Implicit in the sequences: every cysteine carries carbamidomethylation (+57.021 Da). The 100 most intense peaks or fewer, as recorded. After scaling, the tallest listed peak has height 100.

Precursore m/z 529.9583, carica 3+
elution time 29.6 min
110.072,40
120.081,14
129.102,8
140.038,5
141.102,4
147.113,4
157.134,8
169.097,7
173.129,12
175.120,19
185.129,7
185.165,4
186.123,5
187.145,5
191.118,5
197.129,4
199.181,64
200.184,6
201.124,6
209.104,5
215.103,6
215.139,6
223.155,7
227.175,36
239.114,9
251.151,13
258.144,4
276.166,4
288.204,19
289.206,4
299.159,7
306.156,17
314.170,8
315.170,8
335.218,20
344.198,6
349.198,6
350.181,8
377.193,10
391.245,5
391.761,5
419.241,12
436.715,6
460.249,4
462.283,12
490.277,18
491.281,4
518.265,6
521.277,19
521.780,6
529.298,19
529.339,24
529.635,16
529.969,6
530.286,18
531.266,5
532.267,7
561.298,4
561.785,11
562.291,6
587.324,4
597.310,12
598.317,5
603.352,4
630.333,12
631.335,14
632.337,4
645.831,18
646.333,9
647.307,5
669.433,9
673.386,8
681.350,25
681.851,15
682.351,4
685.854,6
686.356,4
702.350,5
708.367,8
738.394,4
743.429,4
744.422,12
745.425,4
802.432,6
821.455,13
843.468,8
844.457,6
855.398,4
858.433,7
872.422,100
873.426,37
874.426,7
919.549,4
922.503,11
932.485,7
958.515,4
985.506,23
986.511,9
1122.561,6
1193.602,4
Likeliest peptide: LLAPAHLPQEQSQR (confidence 99%)
Chemical formula: C69H114N22O21; Calculated monoisotopic mass: 1586.8529 Da; Precursor error: +0.1 ppm; Explained intensity: 51%; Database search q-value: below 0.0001; Protein: Sulfurtransferase (FRAAL0943, Q0RS56); Position in protein: 167-180; Protein's organism: Frankia alni; Measured neutral mass: 1586.853 Da
Assignments:
| m/z | ion |
|---|---|
| 175.120 | y1 |
| 518.265 | y4 |
| 647.307 | y5 |
| 872.422 | y7 |
| 436.715 | y7 2+ |
| 985.506 | y8 |
| 1122.561 | y9 |
| 561.785 | y9 2+ |
| 1193.602 | y10 |
| 597.310 | y10 2+ |
| 645.831 | y11 2+ |
| 681.350 | y12 2+ |
| 227.175 | b2 |
| 855.398 | y7-NH3 |
| 199.181 | a2 |
| 141.102 | int. AP-CO |
| 157.134 | int. LA-CO |
| 169.097 | int. AP |
| 185.129 | int. LA |
| 209.104 | int. AH |
| 223.155 | int. HL-CO |
| 251.151 | int. HL |
| 306.156 | int. PAH |
| 377.193 | int. APAH |
| 419.241 | int. PAHL |
| 110.072 | Imm-H |
| 200.184 | a2 isotope |
| 562.291 | y9 2+ isotope |
| 646.333 | y11 2+ isotope |
| 681.851 | y12 2+ isotope |
| 682.351 | y12 2+ 2nd isotope |
| 873.426 | y7 isotope |
| 874.426 | y7 2nd isotope |
| 986.511 | y8 isotope |

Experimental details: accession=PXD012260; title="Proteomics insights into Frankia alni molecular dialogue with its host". The sample originates from Frankia alni ACN14a. The sample: strain: ACN14a. The protease used was trypsin. The spectra were recorded on Q Exactive.